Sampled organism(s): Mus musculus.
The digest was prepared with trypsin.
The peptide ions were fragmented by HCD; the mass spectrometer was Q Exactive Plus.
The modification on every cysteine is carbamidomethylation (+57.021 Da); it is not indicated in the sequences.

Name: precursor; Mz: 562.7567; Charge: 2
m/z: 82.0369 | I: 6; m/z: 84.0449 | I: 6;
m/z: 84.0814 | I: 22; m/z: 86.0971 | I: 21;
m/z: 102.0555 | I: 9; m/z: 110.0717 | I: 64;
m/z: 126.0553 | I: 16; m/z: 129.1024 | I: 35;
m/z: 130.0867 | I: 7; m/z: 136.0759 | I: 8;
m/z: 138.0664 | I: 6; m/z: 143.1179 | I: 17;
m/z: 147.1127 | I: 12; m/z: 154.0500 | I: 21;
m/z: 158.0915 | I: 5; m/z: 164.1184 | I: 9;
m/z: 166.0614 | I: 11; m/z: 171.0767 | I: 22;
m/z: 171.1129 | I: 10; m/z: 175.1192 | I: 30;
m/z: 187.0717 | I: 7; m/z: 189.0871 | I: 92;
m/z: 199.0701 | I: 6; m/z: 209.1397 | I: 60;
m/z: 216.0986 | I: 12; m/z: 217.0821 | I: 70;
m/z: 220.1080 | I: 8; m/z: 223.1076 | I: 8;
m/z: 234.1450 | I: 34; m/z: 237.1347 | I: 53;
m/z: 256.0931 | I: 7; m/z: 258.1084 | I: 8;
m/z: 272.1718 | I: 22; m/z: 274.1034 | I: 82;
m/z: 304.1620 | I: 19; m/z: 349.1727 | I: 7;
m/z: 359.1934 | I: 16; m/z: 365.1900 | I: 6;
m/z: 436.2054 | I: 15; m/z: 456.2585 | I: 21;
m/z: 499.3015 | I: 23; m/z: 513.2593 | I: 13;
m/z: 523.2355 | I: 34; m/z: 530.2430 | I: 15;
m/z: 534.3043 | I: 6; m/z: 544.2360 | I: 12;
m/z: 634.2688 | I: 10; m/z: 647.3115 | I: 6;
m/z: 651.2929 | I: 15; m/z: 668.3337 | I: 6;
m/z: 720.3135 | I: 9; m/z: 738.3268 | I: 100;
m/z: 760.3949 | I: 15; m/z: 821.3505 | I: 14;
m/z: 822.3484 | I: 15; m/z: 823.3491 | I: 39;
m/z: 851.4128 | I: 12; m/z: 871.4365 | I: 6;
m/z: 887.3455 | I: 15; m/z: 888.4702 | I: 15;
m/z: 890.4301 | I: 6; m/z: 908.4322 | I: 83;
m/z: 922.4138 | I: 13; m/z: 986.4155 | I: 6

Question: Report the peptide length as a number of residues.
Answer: Residue count: 11.

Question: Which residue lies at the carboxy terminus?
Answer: Lysine [K].

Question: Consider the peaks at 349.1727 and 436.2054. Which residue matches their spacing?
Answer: A gap of 87.0327 fits serine (S), residue mass 87.0320.

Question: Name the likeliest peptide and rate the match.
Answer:
1. SEGLSQSSDSK | 0.99

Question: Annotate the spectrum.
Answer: imm. E-H2O (84.0449), imm. K-NH3 (84.0814), imm. L/I (86.0971), imm. E (102.0555), y1-H2O (129.1024), y1-NH3 (130.0867), internal-GL-CO (143.1179), y1 (147.1127), internal-GL (171.1129), internal-EG (187.0717), a2 (189.0871), b2-H2O (199.0701), internal-SQ (216.0986), b2 (217.0821), y2 (234.1450), b3-H2O (256.0931), b3 (274.1034), y3 (349.1727), y4 (436.2054), y5 (523.2355), y6-NH3 (634.2688), y6 (651.2929), y7-H2O (720.3135), y7 (738.3268), y8 (851.4128), y9-H2O (890.4301), y9 (908.4322)

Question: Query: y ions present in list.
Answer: y1, y2, y3, y4, y5, y6, y7, y8 and y9.